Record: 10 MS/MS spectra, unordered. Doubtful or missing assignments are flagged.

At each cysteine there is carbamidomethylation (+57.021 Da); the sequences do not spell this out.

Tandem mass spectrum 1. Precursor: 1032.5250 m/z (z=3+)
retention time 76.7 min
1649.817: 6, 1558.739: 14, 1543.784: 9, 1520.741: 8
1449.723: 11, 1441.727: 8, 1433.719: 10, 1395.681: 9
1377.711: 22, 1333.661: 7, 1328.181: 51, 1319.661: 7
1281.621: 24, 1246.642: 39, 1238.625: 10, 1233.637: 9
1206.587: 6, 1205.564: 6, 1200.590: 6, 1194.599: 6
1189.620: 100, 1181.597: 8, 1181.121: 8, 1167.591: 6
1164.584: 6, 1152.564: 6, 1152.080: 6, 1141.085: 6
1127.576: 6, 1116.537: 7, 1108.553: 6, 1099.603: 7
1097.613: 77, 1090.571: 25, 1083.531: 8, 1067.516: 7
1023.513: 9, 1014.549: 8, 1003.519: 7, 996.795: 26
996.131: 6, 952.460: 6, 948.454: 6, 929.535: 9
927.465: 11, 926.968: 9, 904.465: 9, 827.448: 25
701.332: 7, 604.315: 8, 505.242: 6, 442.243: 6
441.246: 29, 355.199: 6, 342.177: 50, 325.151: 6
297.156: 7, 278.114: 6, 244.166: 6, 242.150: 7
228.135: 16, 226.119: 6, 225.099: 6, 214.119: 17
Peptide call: NVQVYNPTPNSLDVRWDPAPGPVLQYR
Match confidence: good, 90%
Elemental formula: C140H211N39O41 | Backbone bonds with an ion: 10 of 26 | Protein match: Collagen alpha-1(XII) chain (COL12A1, Q99715) | Residues: 1939-1965 | Order not fixed by the main ion series: N1-V2, P9-D13, V14-D17, P18-A19, P20-R27
Ion assignments:
  214.12 b2
  226.12 int APG
  228.14 int VQ
  242.15 int LQ
  278.11 int YN
  325.15 b3-NH3
  342.18 b3
  441.25 b4
  505.24 int QVYN
  604.32 b5
  701.33 b6-NH3
  827.45 y14 2+
  929.54 y8
  1090.57 y19 2+
  1097.61 y10
  1141.09 y20 2+
  1152.08 b21-H2O 2+
  1152.56 b21-NH3 2+
  1181.12 y21-NH3 2+
  1189.62 y21 2+
  1200.59 b22-H2O 2+
  1246.64 y22 2+
  1319.66 y23-NH3 2+
  1328.18 y23 2+
  1377.71 y24 2+
  1441.73 y25 2+

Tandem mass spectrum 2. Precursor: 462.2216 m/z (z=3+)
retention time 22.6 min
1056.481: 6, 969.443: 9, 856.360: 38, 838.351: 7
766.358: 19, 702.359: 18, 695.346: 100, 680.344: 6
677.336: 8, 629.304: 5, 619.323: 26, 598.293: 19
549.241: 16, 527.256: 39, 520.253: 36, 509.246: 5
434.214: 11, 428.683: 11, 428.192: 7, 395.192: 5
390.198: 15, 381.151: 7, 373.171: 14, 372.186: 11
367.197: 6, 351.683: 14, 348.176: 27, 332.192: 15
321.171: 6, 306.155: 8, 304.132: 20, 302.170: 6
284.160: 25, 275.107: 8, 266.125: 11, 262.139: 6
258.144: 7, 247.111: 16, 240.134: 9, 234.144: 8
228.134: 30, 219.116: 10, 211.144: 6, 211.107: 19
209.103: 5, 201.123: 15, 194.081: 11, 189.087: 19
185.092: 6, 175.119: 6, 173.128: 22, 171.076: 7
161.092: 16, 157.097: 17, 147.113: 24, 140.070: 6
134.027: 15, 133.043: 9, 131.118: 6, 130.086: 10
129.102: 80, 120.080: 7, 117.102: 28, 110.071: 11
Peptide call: VQTSLCPAHQDK as its M+1 isotope
Match confidence: tentative, 60%
Not ruled out: VQ[Deamidated]TSLCPAHQDK (speculative, 30%)
Deamidation and a 13C precursor both add about 1 Da.
Protein match: Semenogelin-1 (SEMG1, P04279) | Residues: 234-245
Ion assignments under the best match:
  110.07 immonium H
  129.10 y1-H2O
  130.09 y1-NH3
  133.04 immonium C(cam)
  147.11 y1
  211.11 b2-NH3
  228.13 b2
  262.14 y2
  284.16 int TSL-H2O
  302.17 int TSL
  306.16 int PAH
  348.18 y6 2+
  372.19 y3-H2O
  373.17 y3-NH3
  381.15 int HQD
  390.20 y3
  428.19 y7 2+
  434.21 int PAHQ
  509.25 y4-H2O
  527.26 y4
  549.24 int PAHQD
  598.29 y5
  677.34 y6-H2O
  695.35 y6
  838.35 y7-NH3

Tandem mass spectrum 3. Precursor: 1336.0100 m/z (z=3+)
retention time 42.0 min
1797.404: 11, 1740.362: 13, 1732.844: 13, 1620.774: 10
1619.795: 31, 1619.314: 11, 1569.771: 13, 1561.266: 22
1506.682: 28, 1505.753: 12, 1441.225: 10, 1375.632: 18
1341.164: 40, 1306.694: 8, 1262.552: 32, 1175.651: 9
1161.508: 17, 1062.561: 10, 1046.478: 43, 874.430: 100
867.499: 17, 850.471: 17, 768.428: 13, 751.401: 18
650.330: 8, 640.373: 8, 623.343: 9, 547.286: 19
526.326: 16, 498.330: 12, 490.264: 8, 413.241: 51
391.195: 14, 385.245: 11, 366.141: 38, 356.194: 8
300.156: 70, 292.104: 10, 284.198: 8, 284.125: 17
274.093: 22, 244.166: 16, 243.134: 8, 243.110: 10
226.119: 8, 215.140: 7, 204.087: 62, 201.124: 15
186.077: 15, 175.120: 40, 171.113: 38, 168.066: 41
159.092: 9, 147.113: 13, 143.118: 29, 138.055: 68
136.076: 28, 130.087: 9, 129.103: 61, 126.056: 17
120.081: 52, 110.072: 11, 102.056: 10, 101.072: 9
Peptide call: GIEILNQVQESLPELSNHASILIMLTDGDPTEGVTDR as its M+1 isotope
Match confidence: good, 90%
Elemental formula: C171H282N46O62S | Backbone bonds with an ion: 21 of 36 | Protein match: Inter-alpha-trypsin inhibitor heavy chain H1 (ITIH1, P19827) | Residues: 377-413 | Order not fixed by the main ion series: G1-I2, S11-L12, P13-I21, G28-D29, P30-E32, T35-D36
Ion assignments:
  101.07 immonium Q
  102.06 immonium E
  110.07 immonium H
  143.12 a2
  171.11 b2
  175.12 y1
  201.12 int SL
  215.14 int LT
  243.11 int NQ
  243.13 int IE
  300.16 b3
  356.19 int LNQ
  385.25 a4
  391.20 y3
  413.24 b4
  490.26 y4
  498.33 a5
  526.33 b5
  547.29 y5
  623.34 b6-NH3
  640.37 b6
  751.40 b7-NH3
  768.43 b7
  850.47 b8-NH3
  867.50 b8
  874.43 y8
  1046.48 y10
  1161.51 y11
  1262.55 y12
  1306.69 b12-H2O
  1341.16 y25 2+
  1375.63 y13
  1441.23 y27 2+
  1505.75 y28 2+
  1506.68 y14
  1561.27 y29-NH3 2+
  1569.77 y29 2+
  1619.31 y30 2+
  1732.84 y16
  1740.36 y32 2+

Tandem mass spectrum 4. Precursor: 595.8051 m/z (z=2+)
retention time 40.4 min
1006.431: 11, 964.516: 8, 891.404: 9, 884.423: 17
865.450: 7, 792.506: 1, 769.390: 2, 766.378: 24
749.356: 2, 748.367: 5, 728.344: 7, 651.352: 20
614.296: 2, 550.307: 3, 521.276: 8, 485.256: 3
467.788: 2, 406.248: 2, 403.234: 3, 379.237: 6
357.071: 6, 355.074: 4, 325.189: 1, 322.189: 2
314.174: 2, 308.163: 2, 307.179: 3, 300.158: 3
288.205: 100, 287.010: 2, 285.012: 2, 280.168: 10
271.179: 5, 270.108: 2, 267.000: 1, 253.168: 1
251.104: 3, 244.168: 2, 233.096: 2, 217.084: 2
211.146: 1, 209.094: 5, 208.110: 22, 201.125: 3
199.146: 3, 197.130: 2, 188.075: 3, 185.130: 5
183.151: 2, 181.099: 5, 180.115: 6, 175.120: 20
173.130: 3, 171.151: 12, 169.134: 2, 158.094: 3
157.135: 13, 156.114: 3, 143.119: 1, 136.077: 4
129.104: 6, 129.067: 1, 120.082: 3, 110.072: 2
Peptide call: QPVVDTFDIR as its M+1 isotope
Match confidence: good, 90%
Elemental formula: C53H84N14O17 | Backbone bonds with an ion: 8 of 9 | Protein match: Histone-arginine methyltransferase CARM1 (CARM1, Q86X55) | Residues: 337-346 | Order not fixed by the main ion series: Q1-P2
Ion assignments:
  120.08 immonium F
  158.09 y1-NH3
  169.13 int PV-CO
  171.15 int VV-CO
  175.12 y1
  197.13 int PV
  199.15 int VV
  208.11 b2-H2O
  209.09 b2-NH3
  217.08 int DT
  271.18 y2-NH3
  288.21 y2
  307.18 b3-H2O
  308.16 b3-NH3
  314.17 int VVD
  325.19 b3
  403.23 y3
  406.25 b4-H2O
  521.28 b5-H2O
  550.31 y4
  651.35 y5
  748.37 y6-H2O
  749.36 y6-NH3
  766.38 y6
  769.39 b7-H2O
  865.45 y7
  884.42 b8-H2O
  964.52 y8

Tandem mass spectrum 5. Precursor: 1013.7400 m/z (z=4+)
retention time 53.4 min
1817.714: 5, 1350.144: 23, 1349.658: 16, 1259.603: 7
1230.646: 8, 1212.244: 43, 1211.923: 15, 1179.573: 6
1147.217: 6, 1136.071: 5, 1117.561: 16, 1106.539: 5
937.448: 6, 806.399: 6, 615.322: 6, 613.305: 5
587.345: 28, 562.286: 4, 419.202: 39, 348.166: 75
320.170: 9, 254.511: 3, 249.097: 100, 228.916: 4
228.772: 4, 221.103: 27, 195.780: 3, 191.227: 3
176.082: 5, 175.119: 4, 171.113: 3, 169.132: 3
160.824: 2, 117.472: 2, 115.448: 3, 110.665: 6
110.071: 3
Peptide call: [Gln->pyro-Glu]-QHVAPVTSVEWHPQDSGVFAASGADHQITQWDLAVER
Match confidence: good, 90%
Elemental formula: C180H263N51O57 | Backbone bonds with an ion: 9 of 36 | Protein match: Glutamate-rich WD repeat-containing protein 1 (GRWD1, Q9BQ67) | Residues: 351-387 | Order not fixed by the main ion series: Q1-H2, P5-V6, T7-D15, S16-Q27, T29-D32, L33-E36
Ion assignments:
  110.07 immonium H
  171.11 int VA
  175.12 y1
  221.10 a2
  249.10 b2
  320.17 a3
  348.17 b3
  419.20 b4
  587.35 y5
  615.32 b6
  1117.56 y9
  1179.57 y22 2+
  1211.92 y33 3+
  1230.65 y10

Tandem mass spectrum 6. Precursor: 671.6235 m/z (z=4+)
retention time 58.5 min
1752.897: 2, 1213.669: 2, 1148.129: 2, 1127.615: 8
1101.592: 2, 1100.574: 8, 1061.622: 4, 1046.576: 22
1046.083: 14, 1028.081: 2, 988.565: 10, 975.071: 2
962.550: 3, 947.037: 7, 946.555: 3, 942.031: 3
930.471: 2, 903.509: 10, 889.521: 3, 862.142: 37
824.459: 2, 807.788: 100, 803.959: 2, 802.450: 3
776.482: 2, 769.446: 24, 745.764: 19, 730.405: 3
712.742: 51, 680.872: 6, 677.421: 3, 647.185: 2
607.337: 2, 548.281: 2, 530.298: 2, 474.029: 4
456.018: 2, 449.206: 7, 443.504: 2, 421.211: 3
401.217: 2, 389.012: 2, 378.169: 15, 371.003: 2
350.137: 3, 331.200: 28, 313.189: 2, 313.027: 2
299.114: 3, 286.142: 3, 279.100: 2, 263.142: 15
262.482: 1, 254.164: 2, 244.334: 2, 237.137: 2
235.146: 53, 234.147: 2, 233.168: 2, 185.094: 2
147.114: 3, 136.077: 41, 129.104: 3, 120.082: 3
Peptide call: VYDAVPRPVVQVFIAVERDAQPSK
Match confidence: firm, 99%
Elemental formula: C122H195N33O35 | Backbone bonds with an ion: 16 of 23 | Protein match: SLAM family member 8 (SLAMF8, Q9P0V8) | Residues: 121-144 | Order not fixed by the main ion series: P6-R7, P8-Q11, A15-V16, R18-D19, A20-Q21
Ion assignments:
  120.08 immonium F
  129.10 y1-H2O
  136.08 immonium Y
  147.11 y1
  185.09 int PS
  234.15 y2
  235.15 a2
  254.16 int PR
  263.14 b2
  279.10 int YD
  286.14 int DAV
  313.19 y3-H2O
  331.20 y3
  350.14 int YDA
  378.17 b3
  401.22 b7 2+
  421.21 a4
  449.21 b4
  530.30 y5
  548.28 b5
  607.34 y11 2+
  680.87 y12 2+
  712.74 y19 3+
  730.41 y13 2+
  745.76 y20 3+
  769.45 y21 3+
  807.79 y22 3+
  862.14 y23 3+
  930.47 y8
  942.03 b17 2+
  1100.57 y10
  1213.67 y11

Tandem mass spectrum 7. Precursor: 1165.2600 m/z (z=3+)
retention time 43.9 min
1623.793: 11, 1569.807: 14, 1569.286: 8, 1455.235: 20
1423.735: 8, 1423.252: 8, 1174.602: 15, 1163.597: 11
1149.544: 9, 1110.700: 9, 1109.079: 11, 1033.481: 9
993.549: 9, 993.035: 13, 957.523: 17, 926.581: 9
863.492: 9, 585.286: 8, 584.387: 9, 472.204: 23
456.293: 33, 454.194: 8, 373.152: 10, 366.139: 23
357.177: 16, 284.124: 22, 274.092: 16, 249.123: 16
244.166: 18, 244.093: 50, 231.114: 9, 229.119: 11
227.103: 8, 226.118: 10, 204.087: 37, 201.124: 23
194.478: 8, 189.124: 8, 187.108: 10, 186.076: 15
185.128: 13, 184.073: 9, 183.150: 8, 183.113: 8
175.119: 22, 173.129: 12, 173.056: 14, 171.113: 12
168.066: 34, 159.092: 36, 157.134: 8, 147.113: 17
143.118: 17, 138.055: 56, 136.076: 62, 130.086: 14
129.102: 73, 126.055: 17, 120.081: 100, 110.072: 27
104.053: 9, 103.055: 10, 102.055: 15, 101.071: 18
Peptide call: DGAIDLGYDLLMTMAGMSGGPM[Oxidation]GLAISAALKPALR
Match confidence: fair, 80%
Not ruled out: DGAIDLGYDLLMTMAGM[Oxidation]SGGPMGLAISAALKPALR (speculative, 10%)
Same sequence; the site is what is uncertain.
Protein match: Apolipoprotein F (APOF, Q13790) | Residues: 216-250
Ion assignments under the best match:
  104.05 immonium M
  136.08 immonium Y
  173.06 b2
  175.12 y1
  244.09 b3
  357.18 b4
  454.19 b5-H2O
  456.29 y4
  472.20 b5
  584.39 y5
  585.29 b6
  863.49 y18 2+
  926.58 y9
  957.52 y20 2+
  993.04 y21 2+
  1033.48 b10
  1109.08 y23 2+
  1110.70 y11
  1174.60 y24 2+
  1423.25 y29-CH4SO 2+
  1455.24 y29 2+
  1569.29 y31 2+

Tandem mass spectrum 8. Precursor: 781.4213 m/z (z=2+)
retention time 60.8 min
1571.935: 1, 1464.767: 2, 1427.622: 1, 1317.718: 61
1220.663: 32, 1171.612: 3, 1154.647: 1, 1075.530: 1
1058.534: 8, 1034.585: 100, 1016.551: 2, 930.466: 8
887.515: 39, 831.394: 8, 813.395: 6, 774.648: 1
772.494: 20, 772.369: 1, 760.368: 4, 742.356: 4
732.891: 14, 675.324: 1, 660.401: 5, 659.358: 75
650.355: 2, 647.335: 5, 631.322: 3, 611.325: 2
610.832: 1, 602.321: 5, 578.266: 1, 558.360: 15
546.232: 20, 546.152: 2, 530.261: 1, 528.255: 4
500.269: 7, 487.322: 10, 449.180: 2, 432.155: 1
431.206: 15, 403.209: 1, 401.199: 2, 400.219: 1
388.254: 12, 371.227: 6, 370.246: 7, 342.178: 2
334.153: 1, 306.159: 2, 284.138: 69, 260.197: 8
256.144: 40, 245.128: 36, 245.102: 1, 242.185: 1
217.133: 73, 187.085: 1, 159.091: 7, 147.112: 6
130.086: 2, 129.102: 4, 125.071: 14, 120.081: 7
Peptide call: PFPWFDLTAVQLK
Match confidence: firm, 99%
Elemental formula: C78H112N16O18 | Backbone bonds with an ion: 11 of 12 | Protein match: NADP-dependent oxidoreductase domain-containing protein 1 (NOXRED1, Q6NXP6) | Residues: 303-315 | Order not fixed by the main ion series: L7-T8
Ion assignments:
  120.08 immonium F
  129.10 y1-H2O
  130.09 y1-NH3
  147.11 y1
  159.09 immonium W
  217.13 a2
  242.19 y2-H2O
  245.13 b2
  256.14 int PW-CO
  260.20 y2
  284.14 int PW
  306.16 int WF-CO
  334.15 int WF
  342.18 b3
  370.25 y3-H2O
  371.23 y3-NH3
  388.25 y3
  400.22 int TAVQ
  401.20 int DLTA
  431.21 int FPW
  449.18 int WFD
  487.32 y4
  528.26 b4
  546.23 int PWFD
  558.36 y5
  602.32 y10-NH3 2+
  610.83 y10 2+
  647.34 a5
  650.36 y11-H2O 2+
  659.36 y11 2+
  675.32 b5
  732.89 y12 2+
  760.37 int PWFDLT
  772.49 y7
  887.52 y8
  1034.59 y9
  1075.53 b9
  1220.66 y10
  1317.72 y11
  1464.77 y12

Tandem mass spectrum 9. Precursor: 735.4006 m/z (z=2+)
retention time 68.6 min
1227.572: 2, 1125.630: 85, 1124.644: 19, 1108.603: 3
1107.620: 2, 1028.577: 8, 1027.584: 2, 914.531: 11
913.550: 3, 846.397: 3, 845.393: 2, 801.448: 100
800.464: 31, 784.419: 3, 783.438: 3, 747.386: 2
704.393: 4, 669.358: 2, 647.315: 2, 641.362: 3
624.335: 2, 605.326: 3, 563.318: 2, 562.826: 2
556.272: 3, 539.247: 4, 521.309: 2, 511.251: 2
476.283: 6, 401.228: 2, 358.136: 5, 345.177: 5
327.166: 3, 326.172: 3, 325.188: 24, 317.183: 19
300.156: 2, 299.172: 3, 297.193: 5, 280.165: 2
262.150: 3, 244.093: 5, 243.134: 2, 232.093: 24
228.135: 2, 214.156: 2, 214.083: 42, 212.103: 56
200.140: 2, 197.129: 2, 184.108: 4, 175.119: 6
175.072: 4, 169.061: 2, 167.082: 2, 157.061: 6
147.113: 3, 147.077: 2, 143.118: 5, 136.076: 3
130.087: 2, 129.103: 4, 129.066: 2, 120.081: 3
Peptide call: SSGLPNIPVQ[Deamidated]TISR
Match confidence: firm, 99%
Elemental formula: C63H108N18O22 | Backbone bonds with an ion: 11 of 13 | Protein match: Transferrin receptor protein 1 (TFRC, P02786) | Residues: 326-339 | Order not fixed by the main ion series: T11-I12
Ion assignments:
  147.08 a2
  157.06 b2-H2O
  175.07 b2
  175.12 y1
  184.11 int PN-CO
  197.13 int PV
  200.14 int NI-CO
  212.10 int PN
  214.08 b3-H2O
  228.14 int NI
  232.09 b3
  262.15 y2
  317.18 a4
  325.19 int LPN
  326.17 int PVQ[Deamidated]
  327.17 b4-H2O
  345.18 b4
  401.23 y7 2+
  476.28 y4
  521.31 int PNIPV
  539.25 b6-NH3
  556.27 b6
  563.32 y10 2+
  605.33 y5
  641.36 a7
  669.36 b7
  704.39 y6
  783.44 y7-H2O
  784.42 y7-NH3
  801.45 y7
  914.53 y8
  1028.58 y9
  1107.62 y10-H2O
  1108.60 y10-NH3
  1125.63 y10

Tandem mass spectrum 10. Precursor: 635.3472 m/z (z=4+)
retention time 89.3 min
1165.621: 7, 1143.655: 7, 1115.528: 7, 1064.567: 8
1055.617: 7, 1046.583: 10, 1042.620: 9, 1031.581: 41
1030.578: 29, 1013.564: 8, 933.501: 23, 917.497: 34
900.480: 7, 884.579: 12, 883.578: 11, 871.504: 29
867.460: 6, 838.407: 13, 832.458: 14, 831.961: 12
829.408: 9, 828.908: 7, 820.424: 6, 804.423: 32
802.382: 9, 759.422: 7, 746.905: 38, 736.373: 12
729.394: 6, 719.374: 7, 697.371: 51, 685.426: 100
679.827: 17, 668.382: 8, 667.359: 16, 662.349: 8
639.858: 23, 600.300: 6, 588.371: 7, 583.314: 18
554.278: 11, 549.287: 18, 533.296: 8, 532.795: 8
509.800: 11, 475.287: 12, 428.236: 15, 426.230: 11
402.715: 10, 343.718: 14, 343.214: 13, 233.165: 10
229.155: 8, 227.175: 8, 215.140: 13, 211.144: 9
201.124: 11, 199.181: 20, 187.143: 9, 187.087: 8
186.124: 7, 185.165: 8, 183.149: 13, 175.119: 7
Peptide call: ITKLGSFEGLVN[Deamidated]LTFIHLQHNR
Match confidence: good, 90%
Elemental formula: C116H184N32O32 | Backbone bonds with an ion: 13 of 21 | Protein match: Lumican (LUM, P51884) | Residues: 149-170 | Order not fixed by the main ion series: I1-T2, K3-E8, Q19-N21
Ion assignments:
  175.12 y1
  187.14 a2
  215.14 b2
  402.72 y6 2+
  532.80 y8 2+
  533.30 y8 2+ M+1
  554.28 y4
  583.31 y9 2+
  639.86 y10 2+
  667.36 y5
  697.37 y11 2+
  729.39 b14-NH3 2+
  746.91 y12 2+
  804.42 y6
  831.96 y14 2+
  832.46 y14 2+ M+1
  900.48 y7-NH3
  917.50 y7
  933.50 b9
  1046.58 b10
  1064.57 y8
  1165.62 y9

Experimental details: Taxon: Homo sapiens. For digestion, trypsin was used. Fragment ions were generated by HCD.